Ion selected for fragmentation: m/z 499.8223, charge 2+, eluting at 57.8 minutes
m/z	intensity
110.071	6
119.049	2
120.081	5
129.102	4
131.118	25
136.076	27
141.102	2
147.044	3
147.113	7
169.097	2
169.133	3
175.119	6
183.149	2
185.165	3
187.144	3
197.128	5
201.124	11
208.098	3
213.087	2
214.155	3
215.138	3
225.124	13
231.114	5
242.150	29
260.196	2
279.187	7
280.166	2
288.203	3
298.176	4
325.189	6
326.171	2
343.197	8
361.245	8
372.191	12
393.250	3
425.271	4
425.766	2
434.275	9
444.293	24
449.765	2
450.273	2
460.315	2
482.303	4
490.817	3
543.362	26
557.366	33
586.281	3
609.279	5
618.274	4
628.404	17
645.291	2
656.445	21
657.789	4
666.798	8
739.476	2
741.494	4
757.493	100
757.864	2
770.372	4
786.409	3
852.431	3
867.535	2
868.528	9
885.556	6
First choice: LQTLVGVLR, high, 99%
Modifications: none; Precursor error: +1.6 ppm; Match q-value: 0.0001; Source protein: Cerebellar degeneration-related protein 2-like (Cdr2l, A2A6T1); Protein positions: 195-203
Ions assigned: 175.119 y(1) | 288.203 y(2) | 444.293 y(4) | 543.362 y(5) | 656.445 y(6) | 757.493 y(7) | 885.556 y(8) | 242.150 b(2) | 343.197 b(3) | 739.476 y(7)-H2O | 867.535 y(8)-H2O | 868.528 y(8)-NH3 | 434.275 y(8)-H2O++ | 225.124 b(2)-NH3 | 325.189 b(3)-H2O | 326.171 b(3)-NH3 | 214.155 a(2) | 490.817 prec-H2O++ | 187.144 internal TL-CO | 197.128 internal TL-H2O | 215.138 internal TL

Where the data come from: The analysed material came from Mus musculus. Conditions of this sample: material: primary myoblasts; genotype: floxed control (Tnf flox); time: 2 days differentiation; extract: nuclear protein fraction. Proteolysis: trypsin. Run on Orbitrap Exploris 480, fragmented with HCD.